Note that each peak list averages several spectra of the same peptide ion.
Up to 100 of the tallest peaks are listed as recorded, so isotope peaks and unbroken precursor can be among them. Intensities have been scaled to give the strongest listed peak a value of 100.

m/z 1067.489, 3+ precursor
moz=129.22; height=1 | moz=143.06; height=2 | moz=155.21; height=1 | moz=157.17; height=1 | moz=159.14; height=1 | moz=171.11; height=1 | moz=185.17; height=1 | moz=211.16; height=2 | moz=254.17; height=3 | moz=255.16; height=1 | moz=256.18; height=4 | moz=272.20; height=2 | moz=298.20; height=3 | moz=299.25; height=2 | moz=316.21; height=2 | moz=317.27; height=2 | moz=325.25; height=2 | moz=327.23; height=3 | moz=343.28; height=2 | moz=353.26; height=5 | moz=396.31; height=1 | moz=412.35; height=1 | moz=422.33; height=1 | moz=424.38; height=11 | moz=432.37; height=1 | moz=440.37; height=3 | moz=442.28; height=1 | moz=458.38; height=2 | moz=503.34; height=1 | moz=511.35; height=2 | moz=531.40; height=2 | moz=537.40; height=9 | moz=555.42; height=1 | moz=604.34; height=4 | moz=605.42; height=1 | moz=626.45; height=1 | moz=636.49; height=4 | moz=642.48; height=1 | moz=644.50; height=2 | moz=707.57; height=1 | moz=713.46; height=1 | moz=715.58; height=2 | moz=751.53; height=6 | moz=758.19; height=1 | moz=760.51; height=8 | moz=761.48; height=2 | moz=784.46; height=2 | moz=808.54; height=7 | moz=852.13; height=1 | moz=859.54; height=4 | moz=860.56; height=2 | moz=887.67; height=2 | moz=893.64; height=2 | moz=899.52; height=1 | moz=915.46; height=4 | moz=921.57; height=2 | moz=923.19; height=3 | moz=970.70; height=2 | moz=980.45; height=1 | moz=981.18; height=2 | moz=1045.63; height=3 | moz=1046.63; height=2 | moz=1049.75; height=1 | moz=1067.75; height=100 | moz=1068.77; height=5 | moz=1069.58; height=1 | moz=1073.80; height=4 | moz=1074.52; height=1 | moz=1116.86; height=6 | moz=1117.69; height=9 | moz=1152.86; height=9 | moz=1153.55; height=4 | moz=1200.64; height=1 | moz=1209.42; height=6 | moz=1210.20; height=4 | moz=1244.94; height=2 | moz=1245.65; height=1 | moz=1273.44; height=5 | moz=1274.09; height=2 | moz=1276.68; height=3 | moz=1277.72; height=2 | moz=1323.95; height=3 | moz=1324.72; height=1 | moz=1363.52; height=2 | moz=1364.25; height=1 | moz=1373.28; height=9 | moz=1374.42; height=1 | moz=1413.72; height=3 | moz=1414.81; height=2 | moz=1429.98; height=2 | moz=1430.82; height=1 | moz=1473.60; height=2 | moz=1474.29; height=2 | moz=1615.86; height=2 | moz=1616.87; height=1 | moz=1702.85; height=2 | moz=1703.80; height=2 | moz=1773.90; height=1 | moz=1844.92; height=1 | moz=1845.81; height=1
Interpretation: AALSDPTGALASWDAASSDHC[Carbamidomethyl]AWVGVTC[Carbamidomethyl]APR (prob. 99%)
Mods: carbamidomethylation on C21 and carbamidomethylation on C28
Elemental formula: C136H206N40O46S2
Monoisotopic mass: 3199.4451 Da
Explained intensity: 35%
Bonds covered: 22 of 30
Order not shown by the fragments: S4-D5, A11-S12, S18-D19, C21-A22, G25-V26, C28-A29, P30-R31
Fragment matches: 272.20 is y2 | 503.34 is y4 | 604.34 is y5 | 760.51 is y7 | 859.54 is y8 | 1045.63 is y9 | 1276.68 is y11 | 1413.72 is y12 | 707.57 is y12^2 | 1615.86 is y14 | 808.54 is y14^2 | 1702.85 is y15 | 852.13 is y15^2 | 1773.90 is y16 | 887.67 is y16^2 | 1844.92 is y17 | 923.19 is y17^2 | 980.45 is y18^2 | 1073.80 is y19^2 | 1152.86 is y21^2 | 1209.42 is y22^2 | 1244.94 is y23^2 | 1273.44 is y24^2 | 1323.95 is y25^2 | 915.46 is y26^3 | 1473.60 is y28^2 | 143.06 is b2 | 256.18 is b3 | 458.38 is b5 | 555.42 is b6 | 713.46 is b8 | 784.46 is b9 | 157.17 is y1-18 | 254.17 is y2-18 | 537.40 is b6-18 | 159.14 is immonium W | 605.42 is y5 13C | 761.48 is y7 13C | 860.56 is y8 13C | 1046.63 is y9 13C | 1277.72 is y11 13C | 1414.81 is y12 13C | 1616.87 is y14 13C | 1703.80 is y15 13C | 1845.81 is y17 13C

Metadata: Sampled organism(s): Zea mays. The fragments were produced by HCD. MS2 resolution: low (0.5 m/z tolerance).